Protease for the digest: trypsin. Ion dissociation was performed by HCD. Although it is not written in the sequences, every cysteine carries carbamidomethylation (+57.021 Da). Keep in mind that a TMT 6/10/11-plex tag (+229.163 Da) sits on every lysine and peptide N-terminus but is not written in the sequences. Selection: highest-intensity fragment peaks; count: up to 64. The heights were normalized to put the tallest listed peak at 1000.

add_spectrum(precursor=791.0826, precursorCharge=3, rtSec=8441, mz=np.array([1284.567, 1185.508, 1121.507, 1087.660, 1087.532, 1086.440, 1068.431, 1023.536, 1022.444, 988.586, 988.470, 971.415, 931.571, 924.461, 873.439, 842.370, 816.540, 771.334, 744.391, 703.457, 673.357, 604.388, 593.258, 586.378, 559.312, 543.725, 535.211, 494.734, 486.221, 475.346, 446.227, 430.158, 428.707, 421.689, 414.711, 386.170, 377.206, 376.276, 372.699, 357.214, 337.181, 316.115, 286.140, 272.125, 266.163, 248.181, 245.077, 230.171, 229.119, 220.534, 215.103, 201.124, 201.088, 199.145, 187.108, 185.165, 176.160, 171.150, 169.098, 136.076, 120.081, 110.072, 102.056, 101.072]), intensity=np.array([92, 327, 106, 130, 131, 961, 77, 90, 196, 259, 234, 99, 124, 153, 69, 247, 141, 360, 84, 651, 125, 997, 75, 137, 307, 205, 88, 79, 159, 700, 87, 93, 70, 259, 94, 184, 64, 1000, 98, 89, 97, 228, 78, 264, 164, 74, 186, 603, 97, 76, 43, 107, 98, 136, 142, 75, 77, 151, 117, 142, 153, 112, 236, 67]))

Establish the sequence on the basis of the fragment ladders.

The precursor ion at m/z 791.0826 carries charge 3+, so its neutral mass is 2370.226 Da.

Starting from water plus a proton (19.018), the y series reads from the C-terminus:
y1 376.276: +357.258 = K(+229.16)
y2 475.346: +99.070 = V
y3 604.388: +129.042 = E
y4 703.457: +99.069 = V
y5 816.540: +113.083 = L/I
y6 931.571: +115.031 = D
y7 988.586: +57.015 = G
y8 1087.660: +99.074 = V
Last y ion to MH+: 1283.57 = a gap of unknown composition

b ladder (N-terminus first), start = proton (1.007):
b1 377.206: +376.199 = M(+15.99) with the terminal +229.16
b 771.334: +394.128 = a gap of unknown composition
b 842.370: +71.036 = A
b 971.415: +129.045 = E
b 1086.440: +115.025 = D
b 1185.508: +99.068 = V
b 1284.567: +99.059 = V

These singly charged ions give only part of the sequence: M[+15.9949][gap 394.128]AEDVVVGDLVEVK. L stands for leucine or isoleucine, which have the same mass.

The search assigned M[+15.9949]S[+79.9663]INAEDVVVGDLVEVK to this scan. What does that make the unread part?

Gap 394.128 -> S[+79.9663]IN (394.125)
Peptide mass: 2370.216 Da (calculated).

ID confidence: 0.99
Peak labels: y1 376.28; y2 475.35; y3 604.39; y4 703.46; y5 816.54; y6 931.57; y7 988.59; y8 1087.66; b1 377.21; b4 771.33; b5 842.37; b6 971.42; b7 1086.44; b8 1185.51; b9 1284.57; y3-H2O 586.38; b2-H3PO4 446.23; b3-H3PO4 559.31; b4-H3PO4 673.36; b5-H3PO4 744.39; b6-H3PO4 873.44; b7-H3PO4 988.47; b7-CH4SO 1022.44; b7-H2O 1068.43; b8-H3PO4 1087.53; b8-CH4SO 1121.51; internal-VV-CO 171.15; internal-DV-CO 187.11; internal-VV 199.15; internal-AE 201.09; internal-DL-CO 201.12; internal-DV 215.10; internal-DL 229.12; internal-ED 245.08; internal-VGD 272.13; internal-GDL 286.14; internal-AED 316.12; internal-NAED 430.16; imm(E) 102.06; intact tag 230.17